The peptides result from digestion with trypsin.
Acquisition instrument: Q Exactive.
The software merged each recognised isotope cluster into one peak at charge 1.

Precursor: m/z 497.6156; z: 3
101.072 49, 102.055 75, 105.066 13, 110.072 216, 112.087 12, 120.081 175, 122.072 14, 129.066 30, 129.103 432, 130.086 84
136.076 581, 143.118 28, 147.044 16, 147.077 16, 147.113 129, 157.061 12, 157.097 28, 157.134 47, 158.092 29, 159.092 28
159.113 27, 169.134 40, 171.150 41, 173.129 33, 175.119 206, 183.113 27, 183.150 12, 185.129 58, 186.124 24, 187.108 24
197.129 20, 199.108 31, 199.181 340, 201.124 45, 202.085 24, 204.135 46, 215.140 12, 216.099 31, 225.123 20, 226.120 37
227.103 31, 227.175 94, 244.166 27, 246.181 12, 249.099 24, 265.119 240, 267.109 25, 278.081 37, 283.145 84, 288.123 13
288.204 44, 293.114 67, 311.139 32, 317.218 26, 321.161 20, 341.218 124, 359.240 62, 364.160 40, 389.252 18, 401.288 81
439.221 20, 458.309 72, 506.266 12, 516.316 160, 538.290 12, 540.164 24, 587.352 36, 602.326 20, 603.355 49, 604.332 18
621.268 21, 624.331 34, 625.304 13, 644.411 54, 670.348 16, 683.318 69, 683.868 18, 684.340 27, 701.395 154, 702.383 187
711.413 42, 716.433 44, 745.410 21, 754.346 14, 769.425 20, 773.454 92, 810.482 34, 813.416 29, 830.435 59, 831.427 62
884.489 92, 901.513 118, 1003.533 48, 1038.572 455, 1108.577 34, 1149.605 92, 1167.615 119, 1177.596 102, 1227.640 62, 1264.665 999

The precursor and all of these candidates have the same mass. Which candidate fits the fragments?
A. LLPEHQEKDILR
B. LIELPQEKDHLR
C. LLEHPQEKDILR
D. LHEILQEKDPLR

Answer: A (LLPEHQEKDILR). Compare the matched b and y ions: 12 for A, 5 for B, 10 for C and 3 for D.

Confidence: 0.99
Assigned peaks: y1 = 175.119, y2 = 288.204, y3 = 401.288, y4 = 516.316, y5 = 644.411, y6 = 773.454, y7 = 901.513, y8 = 1038.572, y9 = 1167.615, y10 = 1264.665, b2 = 227.175, b10^2+ = 602.326, y1-NH3 = 158.092, y7-NH3 = 884.489, y9-H2O = 1149.605, y10-NH3^2+ = 624.331, a2 = 199.181, int. PE-CO = 199.108, int. PE = 227.103, int. EH-H2O = 249.099, int. EH = 267.109, int. PEH = 364.160, int. PEHQE = 621.268, Q immonium = 101.072, E immonium = 102.055, H immonium = 110.072, R-NH3 immonium = 112.087